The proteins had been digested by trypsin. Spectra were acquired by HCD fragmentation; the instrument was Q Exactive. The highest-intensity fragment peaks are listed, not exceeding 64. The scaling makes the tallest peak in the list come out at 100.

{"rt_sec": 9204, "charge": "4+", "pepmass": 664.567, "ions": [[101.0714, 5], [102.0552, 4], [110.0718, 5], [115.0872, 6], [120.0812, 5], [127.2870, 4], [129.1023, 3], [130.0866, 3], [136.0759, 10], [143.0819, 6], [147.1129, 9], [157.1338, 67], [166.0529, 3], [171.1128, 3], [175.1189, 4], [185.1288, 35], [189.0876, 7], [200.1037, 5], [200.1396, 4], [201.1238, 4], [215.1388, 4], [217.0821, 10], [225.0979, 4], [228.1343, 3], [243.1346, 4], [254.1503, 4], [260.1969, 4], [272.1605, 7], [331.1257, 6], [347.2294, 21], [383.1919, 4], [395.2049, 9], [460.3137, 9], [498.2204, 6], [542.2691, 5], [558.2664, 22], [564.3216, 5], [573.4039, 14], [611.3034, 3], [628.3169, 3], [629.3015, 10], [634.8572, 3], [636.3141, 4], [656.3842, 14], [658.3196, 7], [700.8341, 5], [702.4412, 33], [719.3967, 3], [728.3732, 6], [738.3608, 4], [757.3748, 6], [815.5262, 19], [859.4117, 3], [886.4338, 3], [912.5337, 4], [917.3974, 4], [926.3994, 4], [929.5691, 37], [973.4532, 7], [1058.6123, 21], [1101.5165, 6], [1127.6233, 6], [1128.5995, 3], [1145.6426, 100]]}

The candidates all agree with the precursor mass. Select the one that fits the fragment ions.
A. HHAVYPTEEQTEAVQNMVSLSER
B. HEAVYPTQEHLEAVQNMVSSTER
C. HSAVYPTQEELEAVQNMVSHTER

C: HSAVYPTQEELEAVQNMVSHTER.

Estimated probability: 0.99
Identified fragments: 175.1189 y1 +R | 542.2691 y4 +HTE | 629.3015 y5 +S | 728.3732 y6 +V | 859.4117 y7 +M | 973.4532 y8 +N | 1101.5165 y9 +Q | 636.3141 y11 2+ +AV | 700.8341 y12 2+ +E | 757.3748 y13 2+ +L | 225.0979 b2 +HS | 395.2049 b4 +AV | 558.2664 b5 +Y | 738.3608 b7-H2O | 101.0714 imm Q | 102.0552 imm E | 110.0718 imm H | 136.0759 imm Y